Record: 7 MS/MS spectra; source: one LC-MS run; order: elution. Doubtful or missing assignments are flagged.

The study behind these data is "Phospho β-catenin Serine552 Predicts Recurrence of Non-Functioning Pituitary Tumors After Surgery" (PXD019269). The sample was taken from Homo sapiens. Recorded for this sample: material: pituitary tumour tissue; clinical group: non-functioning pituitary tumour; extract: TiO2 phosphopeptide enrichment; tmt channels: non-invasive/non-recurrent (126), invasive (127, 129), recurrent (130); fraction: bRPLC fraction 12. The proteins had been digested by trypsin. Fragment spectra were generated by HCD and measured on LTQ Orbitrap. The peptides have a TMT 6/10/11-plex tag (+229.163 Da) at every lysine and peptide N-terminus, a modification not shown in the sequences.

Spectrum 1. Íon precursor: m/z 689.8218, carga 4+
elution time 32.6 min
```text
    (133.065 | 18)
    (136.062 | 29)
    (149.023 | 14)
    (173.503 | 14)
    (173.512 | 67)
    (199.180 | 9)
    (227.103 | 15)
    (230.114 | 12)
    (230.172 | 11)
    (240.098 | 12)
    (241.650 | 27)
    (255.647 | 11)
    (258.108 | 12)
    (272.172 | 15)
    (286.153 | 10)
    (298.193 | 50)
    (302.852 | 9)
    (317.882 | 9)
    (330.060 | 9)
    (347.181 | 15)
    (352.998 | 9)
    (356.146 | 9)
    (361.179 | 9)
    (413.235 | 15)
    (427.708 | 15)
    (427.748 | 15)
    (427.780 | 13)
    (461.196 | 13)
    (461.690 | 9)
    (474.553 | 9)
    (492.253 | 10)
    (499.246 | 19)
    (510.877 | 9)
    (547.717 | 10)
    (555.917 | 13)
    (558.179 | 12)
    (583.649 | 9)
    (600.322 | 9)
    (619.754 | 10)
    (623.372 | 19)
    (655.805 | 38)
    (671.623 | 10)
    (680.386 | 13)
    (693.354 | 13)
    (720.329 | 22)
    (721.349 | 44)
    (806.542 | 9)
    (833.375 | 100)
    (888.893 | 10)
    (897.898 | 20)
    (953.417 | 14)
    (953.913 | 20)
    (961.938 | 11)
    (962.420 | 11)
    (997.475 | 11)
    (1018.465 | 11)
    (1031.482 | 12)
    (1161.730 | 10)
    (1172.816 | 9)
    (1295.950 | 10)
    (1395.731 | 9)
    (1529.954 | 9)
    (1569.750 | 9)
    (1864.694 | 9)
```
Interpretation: GGS(+79.97)PIIQEPEEPSEHREESSPR
Confidence in the match: probable
Runners-up: none
Explained intensity: 40%
Interpreted peaks: y2 (272.172); y8 (997.475); y8++ (499.246); y11++ (655.805); y12++ (720.329); y14++ (833.375); y14+++ (555.917); y15++ (897.898); y16++ (961.938); y17++ (1018.465); b5 (721.349); y15-H2O++ (888.893); y16-NH3++ (953.417); b3-H3PO4 (413.235); b5-H3PO4 (623.372); a5 (693.354); int EPE (356.146); tag ion (230.172); y16-NH3++ M+1 (953.913)

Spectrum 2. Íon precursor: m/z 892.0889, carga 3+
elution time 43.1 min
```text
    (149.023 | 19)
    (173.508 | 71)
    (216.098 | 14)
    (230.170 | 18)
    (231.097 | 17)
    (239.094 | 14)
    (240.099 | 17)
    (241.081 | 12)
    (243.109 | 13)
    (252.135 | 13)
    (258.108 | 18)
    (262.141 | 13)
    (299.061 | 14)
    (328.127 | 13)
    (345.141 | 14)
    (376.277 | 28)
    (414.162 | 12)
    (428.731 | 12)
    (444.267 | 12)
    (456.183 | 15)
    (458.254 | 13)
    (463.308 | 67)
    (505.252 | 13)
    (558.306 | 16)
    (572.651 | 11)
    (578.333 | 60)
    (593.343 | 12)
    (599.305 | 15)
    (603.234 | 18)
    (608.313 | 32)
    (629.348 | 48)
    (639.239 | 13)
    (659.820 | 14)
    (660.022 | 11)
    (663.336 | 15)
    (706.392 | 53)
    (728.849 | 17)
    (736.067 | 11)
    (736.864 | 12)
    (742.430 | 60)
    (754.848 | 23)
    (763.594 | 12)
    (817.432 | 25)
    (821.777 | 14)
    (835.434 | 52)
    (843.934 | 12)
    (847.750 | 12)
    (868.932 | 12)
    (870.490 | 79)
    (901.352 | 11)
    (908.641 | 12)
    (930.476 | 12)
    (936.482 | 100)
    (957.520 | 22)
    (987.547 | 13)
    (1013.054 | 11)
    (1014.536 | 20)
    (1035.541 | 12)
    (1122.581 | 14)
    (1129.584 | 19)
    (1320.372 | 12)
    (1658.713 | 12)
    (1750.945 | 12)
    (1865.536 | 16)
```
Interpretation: VDNALQSGNS(+79.97)QESVTEQDSK
Confidence in the match: probable
Runners-up: none
Explained intensity: 54%
Interpreted peaks: y1 (376.277); y2 (463.308); y3 (578.333); y4 (706.392); y5 (835.434); y6 (936.482); y7 (1035.541); y8 (1122.581); b2 (444.267); b3 (558.306); b4 (629.348); b5 (742.430); b6 (870.490); b7 (957.520); b8 (1014.536); y5-H2O (817.432); int QS (216.098); int TE (231.097); int QE-H2O (240.099); int QE (258.108); int QES (345.141); tag ion (230.170)

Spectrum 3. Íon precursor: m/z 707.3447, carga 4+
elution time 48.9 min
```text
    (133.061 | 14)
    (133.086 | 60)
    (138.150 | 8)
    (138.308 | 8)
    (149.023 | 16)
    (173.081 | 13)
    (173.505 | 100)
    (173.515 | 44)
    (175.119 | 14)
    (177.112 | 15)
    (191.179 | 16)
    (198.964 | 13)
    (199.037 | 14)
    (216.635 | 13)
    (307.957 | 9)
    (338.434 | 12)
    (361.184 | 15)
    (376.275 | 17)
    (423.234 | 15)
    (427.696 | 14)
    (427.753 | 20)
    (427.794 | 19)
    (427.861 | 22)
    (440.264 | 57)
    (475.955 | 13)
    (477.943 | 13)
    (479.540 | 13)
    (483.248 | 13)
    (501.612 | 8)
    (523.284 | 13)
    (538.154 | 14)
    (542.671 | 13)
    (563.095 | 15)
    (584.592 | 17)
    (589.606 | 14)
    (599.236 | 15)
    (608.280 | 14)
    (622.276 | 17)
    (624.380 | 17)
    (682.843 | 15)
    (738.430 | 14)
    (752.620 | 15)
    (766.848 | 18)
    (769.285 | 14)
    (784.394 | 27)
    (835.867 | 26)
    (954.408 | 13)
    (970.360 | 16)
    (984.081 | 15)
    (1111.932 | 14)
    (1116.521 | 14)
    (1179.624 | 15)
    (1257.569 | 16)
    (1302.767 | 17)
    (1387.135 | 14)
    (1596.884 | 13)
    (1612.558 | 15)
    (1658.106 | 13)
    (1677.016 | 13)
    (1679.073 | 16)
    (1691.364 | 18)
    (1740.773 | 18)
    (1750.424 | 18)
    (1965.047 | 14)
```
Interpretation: ASPGHSPHY(+79.97)FAASSPTSPNALPPAR
Confidence in the match: probable
Runners-up: none
Explained intensity: 15%
Interpreted peaks: y1 (175.119); y4 (440.264); y6 (624.380); y7 (738.430); b9++ (622.276); b12++ (766.848); y4-NH3 (423.234); precursor-H3PO4++++ (682.843)

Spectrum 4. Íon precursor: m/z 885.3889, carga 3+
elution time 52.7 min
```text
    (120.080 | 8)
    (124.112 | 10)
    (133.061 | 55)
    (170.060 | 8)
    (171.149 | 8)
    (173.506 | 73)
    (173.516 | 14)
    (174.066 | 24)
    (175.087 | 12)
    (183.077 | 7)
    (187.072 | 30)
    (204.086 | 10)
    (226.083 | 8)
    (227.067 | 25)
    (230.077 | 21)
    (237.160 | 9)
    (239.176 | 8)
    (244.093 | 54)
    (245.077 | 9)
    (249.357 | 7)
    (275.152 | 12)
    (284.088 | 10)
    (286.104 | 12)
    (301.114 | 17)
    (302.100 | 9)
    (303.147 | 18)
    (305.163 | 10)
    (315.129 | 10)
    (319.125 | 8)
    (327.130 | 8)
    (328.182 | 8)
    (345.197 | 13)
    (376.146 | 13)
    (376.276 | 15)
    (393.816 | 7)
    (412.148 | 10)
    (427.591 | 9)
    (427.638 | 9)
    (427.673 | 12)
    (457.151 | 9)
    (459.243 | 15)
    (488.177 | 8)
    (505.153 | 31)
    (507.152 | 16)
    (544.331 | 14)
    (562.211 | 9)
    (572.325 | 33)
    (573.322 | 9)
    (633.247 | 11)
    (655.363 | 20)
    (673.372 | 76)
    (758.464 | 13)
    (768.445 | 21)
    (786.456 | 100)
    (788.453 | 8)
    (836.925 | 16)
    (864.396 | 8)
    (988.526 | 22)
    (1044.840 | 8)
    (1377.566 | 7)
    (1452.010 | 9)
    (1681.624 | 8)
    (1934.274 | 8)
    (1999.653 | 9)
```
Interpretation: unknown

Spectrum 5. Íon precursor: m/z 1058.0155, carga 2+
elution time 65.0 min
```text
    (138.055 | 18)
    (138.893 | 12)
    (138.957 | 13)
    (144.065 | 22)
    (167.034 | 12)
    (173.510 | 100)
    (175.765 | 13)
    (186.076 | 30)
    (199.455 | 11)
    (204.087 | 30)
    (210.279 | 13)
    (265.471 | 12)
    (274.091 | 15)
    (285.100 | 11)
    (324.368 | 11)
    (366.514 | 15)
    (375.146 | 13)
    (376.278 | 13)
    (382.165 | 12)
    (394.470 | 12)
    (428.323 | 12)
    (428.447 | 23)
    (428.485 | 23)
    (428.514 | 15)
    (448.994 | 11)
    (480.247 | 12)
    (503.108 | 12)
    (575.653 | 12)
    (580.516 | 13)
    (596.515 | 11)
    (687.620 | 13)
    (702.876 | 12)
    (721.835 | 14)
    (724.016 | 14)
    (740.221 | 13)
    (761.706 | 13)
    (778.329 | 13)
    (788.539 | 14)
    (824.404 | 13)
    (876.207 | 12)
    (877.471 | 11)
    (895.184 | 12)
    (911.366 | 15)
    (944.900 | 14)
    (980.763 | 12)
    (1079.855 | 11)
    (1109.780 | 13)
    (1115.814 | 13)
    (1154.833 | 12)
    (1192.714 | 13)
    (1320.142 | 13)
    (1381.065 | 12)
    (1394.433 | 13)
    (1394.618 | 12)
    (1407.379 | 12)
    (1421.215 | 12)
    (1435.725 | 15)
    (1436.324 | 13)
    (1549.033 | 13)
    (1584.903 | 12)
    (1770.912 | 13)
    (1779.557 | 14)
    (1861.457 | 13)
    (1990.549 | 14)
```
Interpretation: unknown

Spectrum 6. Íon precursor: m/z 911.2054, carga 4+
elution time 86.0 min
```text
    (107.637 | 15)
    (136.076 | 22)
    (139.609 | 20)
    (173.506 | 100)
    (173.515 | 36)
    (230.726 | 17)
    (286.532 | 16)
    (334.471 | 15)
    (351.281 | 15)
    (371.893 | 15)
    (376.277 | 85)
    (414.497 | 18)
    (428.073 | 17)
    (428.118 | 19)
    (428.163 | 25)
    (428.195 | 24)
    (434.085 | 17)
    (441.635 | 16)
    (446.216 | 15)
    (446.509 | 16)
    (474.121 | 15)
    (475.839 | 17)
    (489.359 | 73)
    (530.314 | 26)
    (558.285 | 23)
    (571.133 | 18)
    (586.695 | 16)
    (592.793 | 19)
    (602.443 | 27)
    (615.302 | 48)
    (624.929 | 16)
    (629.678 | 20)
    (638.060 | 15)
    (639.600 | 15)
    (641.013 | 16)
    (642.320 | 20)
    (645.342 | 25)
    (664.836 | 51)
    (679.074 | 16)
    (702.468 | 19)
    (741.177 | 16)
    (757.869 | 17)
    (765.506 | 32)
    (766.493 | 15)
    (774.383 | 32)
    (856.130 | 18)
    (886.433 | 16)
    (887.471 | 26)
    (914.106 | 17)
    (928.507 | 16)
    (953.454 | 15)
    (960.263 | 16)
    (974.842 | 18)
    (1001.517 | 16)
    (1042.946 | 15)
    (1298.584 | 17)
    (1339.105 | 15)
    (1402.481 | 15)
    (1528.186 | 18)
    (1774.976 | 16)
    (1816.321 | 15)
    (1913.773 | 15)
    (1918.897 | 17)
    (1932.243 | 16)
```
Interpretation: NSVDELNNNVEAVSQTSSSSFQYM(+15.99)YLLK
Confidence in the match: probable
Runners-up: none
Explained intensity: 25%
Interpreted peaks: y1 (376.277); y2 (489.359); y3 (602.443); y4 (765.506); b3 (530.314); b4 (645.342); b5 (774.383); b6 (887.471); b7 (1001.517); imm(Y) (136.076)

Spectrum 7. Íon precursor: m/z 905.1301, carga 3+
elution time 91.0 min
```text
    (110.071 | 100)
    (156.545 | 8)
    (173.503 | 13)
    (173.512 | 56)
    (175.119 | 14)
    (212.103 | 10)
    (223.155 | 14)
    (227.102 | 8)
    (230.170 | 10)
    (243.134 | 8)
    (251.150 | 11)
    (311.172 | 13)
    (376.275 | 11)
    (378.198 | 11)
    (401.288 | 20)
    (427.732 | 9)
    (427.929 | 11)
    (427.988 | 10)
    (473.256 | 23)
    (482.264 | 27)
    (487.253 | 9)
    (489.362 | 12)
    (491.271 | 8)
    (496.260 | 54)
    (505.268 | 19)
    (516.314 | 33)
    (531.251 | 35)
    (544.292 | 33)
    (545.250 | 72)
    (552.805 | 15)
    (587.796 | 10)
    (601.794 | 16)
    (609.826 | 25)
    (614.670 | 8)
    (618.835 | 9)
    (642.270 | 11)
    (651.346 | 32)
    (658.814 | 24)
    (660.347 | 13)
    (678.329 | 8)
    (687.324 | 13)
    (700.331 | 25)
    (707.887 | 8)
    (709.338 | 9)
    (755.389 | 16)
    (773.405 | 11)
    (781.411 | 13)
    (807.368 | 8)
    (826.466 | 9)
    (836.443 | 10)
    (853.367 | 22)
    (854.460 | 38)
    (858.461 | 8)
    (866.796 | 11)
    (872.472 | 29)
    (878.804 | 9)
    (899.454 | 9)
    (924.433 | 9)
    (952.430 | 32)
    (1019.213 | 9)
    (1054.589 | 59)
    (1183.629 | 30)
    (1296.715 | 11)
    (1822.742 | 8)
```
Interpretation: S(+79.97)SSAPNVHINTIEPVNIDDLIR
Confidence in the match: possible
Runners-up: SSS(+79.97)APNVHINTIEPVNIDDLIR - unlikely; SS(+79.97)SAPNVHINTIEPVNIDDLIR - unlikely
Localization is not certain.
Interpreted peaks for the leading candidate: y1 (175.119); y3 (401.288); y4 (516.314); y7 (858.461); y9 (1054.589); y10 (1183.629); y11 (1296.715); b4 (642.270); b6 (853.367); b7 (952.430); b8++ (545.250); b9++ (601.794); b10++ (658.814); b11++ (709.338); b3-H3PO4 (473.256); b4-H3PO4 (544.292); b6-H3PO4 (755.389); b7-H3PO4 (854.460); b8-H3PO4++ (496.260); b9-H3PO4++ (552.805); b10-H3PO4++ (609.826); b11-H3PO4++ (660.347); b11-H2O++ (700.331); b13-H3PO4++ (781.411); a7 (924.433); precursor-H3PO4+++ (872.472); precursor-NH3+++ (899.454); int PN (212.103); int HI-CO (223.155); int EP (227.102); int IE (243.134); int HI (251.150); int PNV (311.172); imm(H) (110.071); tag ion (230.170)